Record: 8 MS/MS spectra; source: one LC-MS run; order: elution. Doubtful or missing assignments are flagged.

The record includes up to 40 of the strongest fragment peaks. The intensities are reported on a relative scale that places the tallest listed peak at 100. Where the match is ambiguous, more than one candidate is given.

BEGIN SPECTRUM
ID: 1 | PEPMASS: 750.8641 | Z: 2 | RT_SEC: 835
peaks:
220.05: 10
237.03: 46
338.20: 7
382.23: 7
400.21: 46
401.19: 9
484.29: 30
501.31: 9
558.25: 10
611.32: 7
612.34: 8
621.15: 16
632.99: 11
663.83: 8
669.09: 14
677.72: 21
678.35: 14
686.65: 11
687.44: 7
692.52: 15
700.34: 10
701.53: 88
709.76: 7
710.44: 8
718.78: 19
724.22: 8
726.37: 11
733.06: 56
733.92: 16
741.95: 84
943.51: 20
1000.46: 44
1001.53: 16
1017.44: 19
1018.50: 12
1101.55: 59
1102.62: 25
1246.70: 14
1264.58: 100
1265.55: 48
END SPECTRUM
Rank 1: VHYTGWGTDSHLK [firm]
Bond coverage: 8 of 12
Protein: Uncharacterized protein (Tb08.29O9.64, Q580I0)
Residues: 132-144
Fragment matches:
ion	m/z
b2	237.03
b3-H2O	382.23
b3	400.21
b3 isotope	401.19
y4	484.29
b4	501.31
b5	558.25
b11-H2O(2+)	612.34
y11(2+)	632.99
b12(2+)	677.72
y12-H2O(2+)	692.52
y6	700.34
y12(2+)	701.53
b6-H2O	726.37
precursor-H2O(2+)	741.95
y8	943.51
y9	1000.46
y9 isotope	1001.53
b9	1017.44
b9 isotope	1018.50
y10	1101.55
y10 isotope	1102.62
y11	1264.58
y11 isotope	1265.55

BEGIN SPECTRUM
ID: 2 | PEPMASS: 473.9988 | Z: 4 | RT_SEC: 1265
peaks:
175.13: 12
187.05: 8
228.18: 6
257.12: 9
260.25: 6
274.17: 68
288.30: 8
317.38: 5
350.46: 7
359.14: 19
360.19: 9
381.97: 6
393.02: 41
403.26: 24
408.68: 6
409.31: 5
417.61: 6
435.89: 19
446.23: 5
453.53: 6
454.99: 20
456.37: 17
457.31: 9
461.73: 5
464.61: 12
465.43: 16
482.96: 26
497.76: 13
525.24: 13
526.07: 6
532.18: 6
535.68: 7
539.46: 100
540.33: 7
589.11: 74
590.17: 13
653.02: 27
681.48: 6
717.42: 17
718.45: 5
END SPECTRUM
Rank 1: RHLTNDGLGIVQGEPMR [good]
Bond coverage: 7 of 16
Protein: C2 domain-containing protein (Tb04.29M18.770, Q583I5)
Residues: 610-626
Fragment matches:
ion	m/z
y1	175.13
y6(2+)	359.14
b11(3+)	393.02
y3	403.26
y7(2+)	408.68
b12(3+)	435.89
y8-H2O(2+)	456.37
y8(2+)	465.43
b9(2+)	482.96
b14(3+)	497.76
y4	532.18
b10(2+)	539.46
b11(2+) or y5	589.11
b12(2+)	653.02
b13(2+)	681.48
y6	717.42
y6 isotope	718.45

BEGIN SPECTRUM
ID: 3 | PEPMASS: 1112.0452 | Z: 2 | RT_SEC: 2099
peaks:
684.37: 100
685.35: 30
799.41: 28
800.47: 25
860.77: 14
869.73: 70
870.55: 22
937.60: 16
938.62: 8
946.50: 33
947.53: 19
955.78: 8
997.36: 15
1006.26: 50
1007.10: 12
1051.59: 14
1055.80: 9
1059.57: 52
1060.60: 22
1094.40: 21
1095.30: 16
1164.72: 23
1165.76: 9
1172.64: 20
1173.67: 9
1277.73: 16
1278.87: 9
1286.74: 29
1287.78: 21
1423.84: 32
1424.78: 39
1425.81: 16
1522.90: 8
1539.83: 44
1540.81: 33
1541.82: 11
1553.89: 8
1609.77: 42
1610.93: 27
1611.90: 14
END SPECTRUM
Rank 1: LVTGDKGEHNILFDYC[Carbamidomethyl]VSR [firm]
Bond coverage: 12 of 18
Protein: Uncharacterized protein (Tb06.26G9.580, Q587C2)
Residues: 257-275
Fragment matches:
ion	m/z
y5	684.37
y5 isotope	685.35
y6	799.41
b8	800.47
y14(2+)	869.73
b9	937.60
b9 isotope	938.62
y7	946.50
y7 isotope	947.53
y16(2+)	955.78
y17(2+)	1006.26
b10	1051.59
y18(2+)	1055.80
y8	1059.57
y8 isotope	1060.60
b11	1164.72
b11 isotope	1165.76
y9	1172.64
y9 isotope	1173.67
b12	1277.73
b12 isotope	1278.87
y10	1286.74
y10 isotope	1287.78
y11	1423.84
b13	1424.78
b13 isotope	1425.81
b14-NH3	1522.90
b14	1539.83
b14 isotope	1540.81
y13	1609.77
y13 isotope	1610.93

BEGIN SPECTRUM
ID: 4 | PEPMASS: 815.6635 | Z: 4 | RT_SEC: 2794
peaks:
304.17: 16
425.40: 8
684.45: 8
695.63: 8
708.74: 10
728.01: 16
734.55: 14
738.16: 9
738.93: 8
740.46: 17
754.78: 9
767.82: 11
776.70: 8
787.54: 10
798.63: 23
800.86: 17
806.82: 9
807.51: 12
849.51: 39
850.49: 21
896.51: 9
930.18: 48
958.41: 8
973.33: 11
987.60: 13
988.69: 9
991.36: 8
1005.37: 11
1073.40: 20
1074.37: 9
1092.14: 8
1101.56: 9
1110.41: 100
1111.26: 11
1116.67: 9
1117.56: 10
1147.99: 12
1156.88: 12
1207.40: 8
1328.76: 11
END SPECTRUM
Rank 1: MGANVTNIGGTVSLSQC[Carbamidomethyl]GNHISIVPPNLHGSK [tentative]
Fragment matches:
ion	m/z
y8(2+)	425.40
y8	849.51
y8 isotope	850.49
y26(3+)	896.51
y18(2+)	973.33
y20(2+)	1073.40
b23(2+)	1156.88

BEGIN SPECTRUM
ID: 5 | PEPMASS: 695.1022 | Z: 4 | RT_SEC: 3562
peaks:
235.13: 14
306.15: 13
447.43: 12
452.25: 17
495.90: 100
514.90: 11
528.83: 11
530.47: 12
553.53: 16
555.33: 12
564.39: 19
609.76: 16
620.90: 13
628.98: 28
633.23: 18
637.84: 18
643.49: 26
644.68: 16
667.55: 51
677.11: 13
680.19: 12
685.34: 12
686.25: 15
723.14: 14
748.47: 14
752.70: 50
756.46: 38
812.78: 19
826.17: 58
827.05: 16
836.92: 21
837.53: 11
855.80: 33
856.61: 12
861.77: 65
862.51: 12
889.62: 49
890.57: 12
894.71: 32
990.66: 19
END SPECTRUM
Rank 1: ATHTSEGASDVAFIGDLDPHLLQNLR [good]
Bond coverage: 10 of 25
Fragment matches:
ion	m/z
y7(2+)	447.43
y8(2+)	495.90
b11(2+)	528.83
y4	530.47
y9(2+)	553.53
b12(2+)	564.39
b13-H2O(2+)	628.98
b13(2+)	637.84
y5	643.49
y11(2+)	667.55
b14-H2O(2+)	685.34
b15(2+)	723.14
y13(2+)	752.70
y6	756.46
y14(2+)	826.17
b17(2+)	836.92
y15(2+)	861.77
b18(2+)	894.71
y8	990.66

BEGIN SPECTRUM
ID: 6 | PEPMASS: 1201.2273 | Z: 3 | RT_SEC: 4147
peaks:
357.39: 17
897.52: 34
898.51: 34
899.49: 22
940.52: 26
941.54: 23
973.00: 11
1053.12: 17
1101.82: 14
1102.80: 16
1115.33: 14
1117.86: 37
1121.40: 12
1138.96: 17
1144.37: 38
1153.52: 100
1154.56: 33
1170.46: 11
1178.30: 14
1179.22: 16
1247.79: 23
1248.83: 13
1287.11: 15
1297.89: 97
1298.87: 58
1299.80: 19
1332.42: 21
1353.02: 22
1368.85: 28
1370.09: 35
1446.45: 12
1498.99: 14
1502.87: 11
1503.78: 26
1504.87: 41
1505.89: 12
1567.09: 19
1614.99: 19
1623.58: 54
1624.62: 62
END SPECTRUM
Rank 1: SLAAM[Oxidation]YMRPPVTC[Carbamidomethyl]YTDAC[Carbamidomethyl]EAPVAMWDGAIPLK [tentative]; alternatively SLAAMYM[Oxidation]RPPVTC[Carbamidomethyl]YTDAC[Carbamidomethyl]EAPVAMWDGAIPLK [tentative]
Protein: Small ribosomal subunit protein mS29 (Tb06.3A7.780, Q585C2)
Residues: 9-40
Fragment matches for the first candidate:
ion	m/z
y3	357.39
b8	940.52
y18(2+) or b17(2+)	973.00
b18(2+)	1053.12
y10	1101.82
b19(2+)	1117.86
y12	1297.89
y12 isotope	1298.87
y13	1368.85
b26(2+)	1502.87
b28(2+)	1567.09
b29(2+)	1623.58

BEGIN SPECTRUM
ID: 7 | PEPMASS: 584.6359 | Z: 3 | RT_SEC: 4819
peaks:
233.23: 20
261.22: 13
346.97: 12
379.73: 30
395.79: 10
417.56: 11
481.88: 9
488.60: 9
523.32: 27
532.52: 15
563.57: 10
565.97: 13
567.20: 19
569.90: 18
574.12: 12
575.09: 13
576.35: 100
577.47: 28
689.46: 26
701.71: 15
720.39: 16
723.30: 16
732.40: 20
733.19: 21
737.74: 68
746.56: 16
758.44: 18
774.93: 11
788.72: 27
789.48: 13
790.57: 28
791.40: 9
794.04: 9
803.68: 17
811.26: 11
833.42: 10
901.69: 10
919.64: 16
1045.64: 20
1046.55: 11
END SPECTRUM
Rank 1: FLADC[Carbamidomethyl]ILETIDSNIK [good]
Bond coverage: 7 of 14
Fragment matches:
ion	m/z
a2	233.23
b2	261.22
y7(2+)	395.79
b7(2+)	417.56
b8(2+)	481.88
b9-H2O(2+)	523.32
b9(2+)	532.52
y5	576.35
y5 isotope	577.47
y6	689.46
b6	720.39
b13-H2O(2+) or y13-H2O(2+)	737.74
y13(2+)	746.56
y7	790.57
y7 isotope	791.40
b14(2+)	803.68
b7	833.42
y8	919.64

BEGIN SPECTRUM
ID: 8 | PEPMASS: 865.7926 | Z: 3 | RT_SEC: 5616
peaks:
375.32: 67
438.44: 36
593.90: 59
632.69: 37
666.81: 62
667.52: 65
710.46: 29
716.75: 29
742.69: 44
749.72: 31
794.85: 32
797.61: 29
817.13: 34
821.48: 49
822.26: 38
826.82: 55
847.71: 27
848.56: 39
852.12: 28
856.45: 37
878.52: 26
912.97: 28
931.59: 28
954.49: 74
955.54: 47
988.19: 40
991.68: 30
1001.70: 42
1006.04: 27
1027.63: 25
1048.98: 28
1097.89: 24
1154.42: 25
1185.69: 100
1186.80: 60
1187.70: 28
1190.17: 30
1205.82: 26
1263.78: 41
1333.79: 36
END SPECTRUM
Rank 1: YFSLSQLDPLVM[Oxidation]PSC[Carbamidomethyl]VVQLLAAK [good]
Bond coverage: 8 of 22
Protein: Uncharacterized protein (25N14.160, Q586K1)
Residues: 602-624
Fragment matches:
ion	m/z
b11(2+)	632.69
y12(2+)	666.81
y13(2+)	716.75
y7	742.69
y15(2+) or b7-H2O	821.48
b8	954.49
b8 isotope	955.54
y9	1001.70
b19(2+)	1097.89
b20(2+)	1154.42
y11	1185.69
y11 isotope	1186.80
b11	1263.78

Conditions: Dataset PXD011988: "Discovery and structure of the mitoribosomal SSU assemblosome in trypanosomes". Derived from Trypanosoma brucei brucei TREU927. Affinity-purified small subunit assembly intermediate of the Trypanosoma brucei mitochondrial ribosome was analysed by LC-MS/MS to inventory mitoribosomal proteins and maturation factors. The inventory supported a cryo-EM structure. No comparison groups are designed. Reduction (TCEP), alkylation (iodoacetamide), Lys-C and trypsin digestion, Sep-Pak tC18 cleanup; LC-MS/MS on LTQ Orbitrap Elite, 120,000 resolution MS1, ion trap fragmentation. Experimental condition: strain: TREU927; material: affinity-purified mitoribosomal small subunit assembly intermediate. The sample was digested using trypsin. The measurements were made on LTQ Orbitrap Elite. MS2 resolution: low (0.5 m/z tolerance).